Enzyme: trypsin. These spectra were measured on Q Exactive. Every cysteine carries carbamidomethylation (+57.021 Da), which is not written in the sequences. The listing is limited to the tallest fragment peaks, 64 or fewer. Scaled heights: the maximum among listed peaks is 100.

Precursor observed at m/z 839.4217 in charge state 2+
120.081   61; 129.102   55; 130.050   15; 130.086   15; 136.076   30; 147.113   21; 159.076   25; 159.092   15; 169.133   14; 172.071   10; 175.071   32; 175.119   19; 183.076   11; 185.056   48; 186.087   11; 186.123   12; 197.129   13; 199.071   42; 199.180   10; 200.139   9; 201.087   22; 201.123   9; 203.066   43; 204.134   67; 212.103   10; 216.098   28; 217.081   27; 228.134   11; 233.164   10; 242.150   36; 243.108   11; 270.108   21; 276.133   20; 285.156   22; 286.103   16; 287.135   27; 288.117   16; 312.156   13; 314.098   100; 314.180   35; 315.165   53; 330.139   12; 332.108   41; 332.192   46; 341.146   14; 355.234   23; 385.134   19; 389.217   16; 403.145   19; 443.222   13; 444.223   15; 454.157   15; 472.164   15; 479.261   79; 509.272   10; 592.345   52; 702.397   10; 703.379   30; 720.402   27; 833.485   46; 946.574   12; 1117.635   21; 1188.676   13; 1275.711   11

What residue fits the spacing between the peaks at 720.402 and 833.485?
The distance between the peaks is 113.083, which fits the residue mass of leucine or isoleucine (L/I), 113.084.

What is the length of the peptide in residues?
16 residues in total.

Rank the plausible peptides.
DSEASAGNILQLFQGK
Probability: 99%

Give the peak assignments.
314.098 -> b3-H2O | 479.261 -> y4 | 204.134 -> y2 | 120.081 -> imm. F | 129.102 -> y1-H2O | 315.165 -> y3-NH3 | 592.345 -> y5 | 185.056 -> b2-H2O | 332.192 -> y3 | 833.485 -> y7 | 203.066 -> b2 | 199.071 -> internal SE-H2O | 332.108 -> b3 | 242.150 -> internal LQ | 314.180 -> y3-H2O | 175.071 -> a2 | 703.379 -> y6-NH3 | 216.098 -> internal SAG | 720.402 -> y6 | 217.081 -> internal SE | 287.135 -> internal ASAG | 159.076 -> internal AS | 355.234 -> internal ILQ | 285.156 -> internal GNI | 201.087 -> internal EA | 1117.635 -> y10 | 270.108 -> internal SEA-H2O | 147.113 -> y1 | 276.133 -> internal FQ | 403.145 -> b4 | 385.134 -> b4-H2O | 389.217 -> internal QLF | 288.117 -> internal SEA | 130.086 -> y1-NH3 | 472.164 -> b5-H2O | 1188.676 -> y11 | 330.139 -> internal SAGN | 946.574 -> y8 | 186.123 -> y2-H2O | 1275.711 -> y12 | 183.076 -> internal EA-H2O | 243.108 -> internal AGN | 228.134 -> internal NI | 186.087 -> internal QG | 172.071 -> internal GN | 200.139 -> internal NI-CO

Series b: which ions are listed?
b2, b3 and b4.

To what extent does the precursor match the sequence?
Theory gives m/z 839.4258; the error is then -4.8 ppm.

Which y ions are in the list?
y1, y2, y3, y4, y5, y6, y7, y8, y10, y11 and y12.